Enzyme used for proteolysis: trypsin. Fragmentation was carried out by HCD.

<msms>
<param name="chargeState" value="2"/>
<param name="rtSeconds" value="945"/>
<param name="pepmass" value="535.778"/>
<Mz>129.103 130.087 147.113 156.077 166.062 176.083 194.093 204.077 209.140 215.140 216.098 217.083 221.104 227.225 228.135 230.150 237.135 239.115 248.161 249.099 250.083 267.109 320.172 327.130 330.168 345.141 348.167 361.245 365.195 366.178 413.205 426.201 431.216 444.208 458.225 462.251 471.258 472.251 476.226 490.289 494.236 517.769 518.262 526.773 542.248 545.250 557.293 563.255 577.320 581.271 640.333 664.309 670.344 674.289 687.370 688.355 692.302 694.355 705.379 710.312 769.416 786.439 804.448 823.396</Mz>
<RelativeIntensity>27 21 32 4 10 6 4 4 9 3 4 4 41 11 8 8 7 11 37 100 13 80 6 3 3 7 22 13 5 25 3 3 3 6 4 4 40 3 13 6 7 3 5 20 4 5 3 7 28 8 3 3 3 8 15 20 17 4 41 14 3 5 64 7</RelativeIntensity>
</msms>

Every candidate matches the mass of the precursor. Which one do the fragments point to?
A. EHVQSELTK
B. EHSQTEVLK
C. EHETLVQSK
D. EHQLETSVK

Pick A, EHVQSELTK.

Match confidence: 0.99
Fragment matches: {"129.10": "y1-H2O", "130.09": "y1-NH3", "147.11": "y1", "215.14": "internal LT", "216.10": "internal QS", "217.08": "internal SE", "228.14": "internal VQ", "230.15": "y2-H2O", "237.14": "y4-NH3++", "239.12": "a2", "248.16": "y2", "249.10": "b2-H2O", "267.11": "b2", "327.13": "internal QSE-H2O", "330.17": "internal SEL", "345.14": "internal QSE", "348.17": "b3-H2O", "361.25": "y3", "365.20": "internal HVQ", "366.18": "b3", "431.22": "internal SELT", "444.21": "internal VQSE", "458.23": "internal QSEL", "462.25": "y8-H2O++", "471.26": "y8++", "476.23": "b4-H2O", "490.29": "y4", "494.24": "b4", "526.77": "prec-H2O++", "563.26": "b5-H2O", "577.32": "y5", "581.27": "b5", "687.37": "y6-H2O", "688.36": "y6-NH3", "692.30": "b6-H2O", "705.38": "y6", "710.31": "b6", "786.44": "y7-H2O", "804.45": "y7", "823.40": "b7"}